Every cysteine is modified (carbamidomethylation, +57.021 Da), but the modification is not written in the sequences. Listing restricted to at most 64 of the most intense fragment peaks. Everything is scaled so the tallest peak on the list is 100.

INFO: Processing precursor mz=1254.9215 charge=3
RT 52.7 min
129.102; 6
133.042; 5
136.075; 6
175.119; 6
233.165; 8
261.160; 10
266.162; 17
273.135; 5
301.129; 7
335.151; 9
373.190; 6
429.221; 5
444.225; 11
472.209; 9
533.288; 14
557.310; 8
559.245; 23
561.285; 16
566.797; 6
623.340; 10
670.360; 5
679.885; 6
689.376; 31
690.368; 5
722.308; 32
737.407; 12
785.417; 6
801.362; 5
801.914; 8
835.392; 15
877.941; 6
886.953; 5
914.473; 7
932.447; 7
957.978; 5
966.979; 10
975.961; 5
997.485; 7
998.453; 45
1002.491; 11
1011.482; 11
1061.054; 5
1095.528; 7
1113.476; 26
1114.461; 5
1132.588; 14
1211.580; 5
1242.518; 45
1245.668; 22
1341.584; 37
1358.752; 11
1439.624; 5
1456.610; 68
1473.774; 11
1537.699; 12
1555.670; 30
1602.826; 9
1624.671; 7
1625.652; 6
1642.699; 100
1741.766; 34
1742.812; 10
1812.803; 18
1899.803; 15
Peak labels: 175.119 = y1, 335.151 = y2, 472.209 = y3, 559.245 = y4, 722.308 = y5, 835.392 = y6, 998.453 = y7, 1113.476 = y8, 1242.518 = y9, 1341.584 = y10, 1456.610 = y11, 1555.670 = y12, 1642.699 = y13, 1741.766 = y14, 1812.803 = y15, 1537.699 = y26^2+, 261.160 = b2, 561.285 = b4, 689.376 = b5, 914.473 = b7, 1132.588 = b9, 566.797 = b9^2+, 1245.668 = b10, 623.340 = b10^2+, 1358.752 = b11, 679.885 = b11^2+, 1473.774 = b12, 737.407 = b12^2+, 1602.826 = b13, 801.914 = b13^2+, 932.447 = b15^2+, 975.961 = b16^2+, 1011.482 = b17^2+, 1211.580 = b21^2+, 1742.812 = y29-H2O^2+, 966.979 = b16-H2O^2+, 1002.491 = b17-H2O^2+, 1095.528 = b19-H2O^2+, 233.165 = a2, 533.288 = a4, 266.162 = int(HK), 273.135 = int(YH-CO), 301.129 = int(YH), 429.221 = int(YHK), 444.225 = int(PQFA), 557.310 = int(PQFAI), 133.042 = imm. C(cam), 136.075 = imm. Y
Proposed peptides:
- LFYHKPQFAILDECTSAVSVDVEDYIYSHCR - 99%
Chemical formula: C169H248N42O52S2
Theoretical neutral mass: 3761.7494 Da
Intensity explained: 90%
Species: Mus musculus
Neutral mass: 3761.743 Da
Residues the ladder does not order: L1-F2, Y3-H4, P6-Q7, F8-A9, C14-T15

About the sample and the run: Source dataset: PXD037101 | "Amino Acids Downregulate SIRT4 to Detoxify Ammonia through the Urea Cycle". The sample was obtained from Mus musculus. Recorded for this sample: material: liver; extract: carbamyl-lysine peptide immunoenrichment. The peptides result from digestion with trypsin. Fragmentation: HCD; instrument: Orbitrap Fusion Lumos.